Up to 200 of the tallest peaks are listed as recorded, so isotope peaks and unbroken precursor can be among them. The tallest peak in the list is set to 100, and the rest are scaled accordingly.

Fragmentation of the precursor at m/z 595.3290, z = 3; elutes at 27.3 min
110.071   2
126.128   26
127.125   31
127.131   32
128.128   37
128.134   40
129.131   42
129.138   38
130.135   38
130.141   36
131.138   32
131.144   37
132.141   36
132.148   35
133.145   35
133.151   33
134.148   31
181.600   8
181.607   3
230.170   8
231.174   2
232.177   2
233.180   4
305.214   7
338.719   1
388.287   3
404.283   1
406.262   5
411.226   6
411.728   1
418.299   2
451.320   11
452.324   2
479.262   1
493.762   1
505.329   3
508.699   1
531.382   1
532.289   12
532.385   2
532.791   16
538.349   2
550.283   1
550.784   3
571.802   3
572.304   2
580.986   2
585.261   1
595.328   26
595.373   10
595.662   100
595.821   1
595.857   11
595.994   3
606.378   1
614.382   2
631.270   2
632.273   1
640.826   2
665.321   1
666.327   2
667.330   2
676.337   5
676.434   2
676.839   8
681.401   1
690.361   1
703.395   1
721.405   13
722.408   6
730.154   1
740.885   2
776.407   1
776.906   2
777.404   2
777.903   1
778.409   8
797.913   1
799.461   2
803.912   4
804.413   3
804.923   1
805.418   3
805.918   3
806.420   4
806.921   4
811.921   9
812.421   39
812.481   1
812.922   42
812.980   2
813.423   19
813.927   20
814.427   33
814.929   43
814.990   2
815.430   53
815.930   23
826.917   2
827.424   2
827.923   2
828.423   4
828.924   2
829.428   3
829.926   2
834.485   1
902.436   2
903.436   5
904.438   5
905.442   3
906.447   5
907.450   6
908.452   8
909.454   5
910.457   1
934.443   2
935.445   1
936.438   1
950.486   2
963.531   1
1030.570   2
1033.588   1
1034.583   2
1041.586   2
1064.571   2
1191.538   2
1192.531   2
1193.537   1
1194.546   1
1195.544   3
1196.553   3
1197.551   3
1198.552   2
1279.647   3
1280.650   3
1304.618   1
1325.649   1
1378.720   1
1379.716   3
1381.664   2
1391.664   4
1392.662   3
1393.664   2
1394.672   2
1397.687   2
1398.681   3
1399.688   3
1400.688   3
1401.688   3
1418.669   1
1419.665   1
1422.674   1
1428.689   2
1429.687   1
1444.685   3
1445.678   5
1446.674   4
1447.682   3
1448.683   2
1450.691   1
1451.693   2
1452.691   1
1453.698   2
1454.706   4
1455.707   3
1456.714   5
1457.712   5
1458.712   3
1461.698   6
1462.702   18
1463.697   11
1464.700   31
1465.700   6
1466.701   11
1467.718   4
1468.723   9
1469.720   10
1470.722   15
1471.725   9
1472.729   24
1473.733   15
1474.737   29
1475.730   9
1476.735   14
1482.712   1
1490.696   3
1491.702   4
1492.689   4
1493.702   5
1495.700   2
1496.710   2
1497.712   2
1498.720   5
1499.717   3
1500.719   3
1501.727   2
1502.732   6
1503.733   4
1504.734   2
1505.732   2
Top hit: [TMTpro]-TVTDLENAYK[TMTpro] with a sodium ion in place of a proton (+21.982 Da) (unlocalised)
P(correct): 40%
Alternatives: something else (prob. 60%)
Fragment ions:
reporter ion: 126.13
reporter ion: 127.13
reporter ion: 127.13
reporter ion: 128.13
reporter ion: 128.13
reporter ion: 129.13
reporter ion: 129.14
reporter ion: 130.14
reporter ion: 130.14
reporter ion: 131.14
reporter ion: 131.14
reporter ion: 132.14
reporter ion: 132.15
reporter ion: 133.15
reporter ion: 133.15
reporter ion: 134.15
whole tag: 305.21
b1: 406.26
y1: 451.32
y1 isotope: 452.32
b2: 505.33
y6++: 532.29
precursor+++: 595.33
b3: 606.38
y2: 614.38
b4-H2O: 703.40
b4: 721.41
b4 isotope: 722.41
y4: 799.46
b5: 834.49
y5: 950.49
y8: 1279.65
y8 isotope: 1280.65
y9: 1378.72

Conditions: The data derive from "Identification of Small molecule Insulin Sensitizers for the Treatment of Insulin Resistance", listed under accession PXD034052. This one is from Mus musculus. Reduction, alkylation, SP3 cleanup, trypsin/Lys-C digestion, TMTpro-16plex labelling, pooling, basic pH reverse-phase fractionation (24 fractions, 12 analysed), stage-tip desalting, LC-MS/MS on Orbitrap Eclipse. Recorded for this sample: multiplex: pooled TMTpro-16plex channels of mixed experimental conditions. Proteins were proteolysed with trypsin. MS instrument: Orbitrap Eclipse | fragmentation: HCD.